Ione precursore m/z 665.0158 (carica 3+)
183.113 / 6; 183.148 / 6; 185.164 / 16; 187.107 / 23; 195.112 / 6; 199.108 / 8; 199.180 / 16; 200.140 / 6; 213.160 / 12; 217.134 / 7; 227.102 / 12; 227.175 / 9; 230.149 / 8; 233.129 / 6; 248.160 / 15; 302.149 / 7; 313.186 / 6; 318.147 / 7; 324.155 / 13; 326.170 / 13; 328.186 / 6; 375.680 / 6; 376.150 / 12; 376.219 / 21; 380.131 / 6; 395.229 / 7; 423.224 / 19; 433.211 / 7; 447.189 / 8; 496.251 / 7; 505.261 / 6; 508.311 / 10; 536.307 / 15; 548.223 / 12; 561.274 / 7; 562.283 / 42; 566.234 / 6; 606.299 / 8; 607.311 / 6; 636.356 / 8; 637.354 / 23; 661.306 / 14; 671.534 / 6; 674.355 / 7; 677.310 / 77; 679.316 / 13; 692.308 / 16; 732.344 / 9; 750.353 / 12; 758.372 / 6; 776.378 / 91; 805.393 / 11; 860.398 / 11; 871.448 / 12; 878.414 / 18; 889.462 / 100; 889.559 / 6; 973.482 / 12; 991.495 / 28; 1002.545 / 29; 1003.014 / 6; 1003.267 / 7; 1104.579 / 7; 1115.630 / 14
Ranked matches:
* SVMTM[+15.9949]LAQLIIVDGEGATK [90%]
* SVM[+15.9949]TMLAQLIIVDGEGATK [5%]
Localization is not certain.
Mods: oxidation on M5
Mass error: -0.8 ppm
Explained intensity: 70%
Bond coverage: 14 of 18
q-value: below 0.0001
Taxon: Chlorobaculum tepidum
Precursor neutral mass: 1992.026 Da
Order not shown by the fragments: S1-V2, T4-M5, G16-A17, T18-K19
Assignments, taking the likeliest candidate:
int. IV-CO: 185.16
b2: 187.11
int. LI-CO: 199.18
int. IV: 213.16
int. LI: 227.18
y2-H2O: 230.15
y2: 248.16
int. LAQ: 313.19
b3: 318.15
int. IVD: 328.19
y4: 376.22
int. MTM[+15.9949]: 380.13
int. TM[+15.9949]LA: 433.21
y5: 505.26
b5-H2O: 548.22
y6: 562.28
b5: 566.23
b6-H2O: 661.31
y7: 677.31
b6: 679.32
b7-H2O: 732.34
b7: 750.35
y8-H2O: 758.37
y8: 776.38
b8-H2O: 860.40
y9-H2O: 871.45
b8: 878.41
y9: 889.46
b9-H2O: 973.48
b9: 991.50
y10: 1002.55
b10: 1104.58
y11: 1115.63

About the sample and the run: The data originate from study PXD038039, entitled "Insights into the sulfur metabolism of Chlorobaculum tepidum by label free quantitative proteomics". Taxon: Chlorobaculum tepidum TLS. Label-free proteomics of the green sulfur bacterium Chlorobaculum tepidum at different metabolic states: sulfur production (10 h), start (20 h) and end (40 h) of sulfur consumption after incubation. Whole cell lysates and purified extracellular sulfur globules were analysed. The digest was prepared with trypsin. Which fragmentation method? HCD.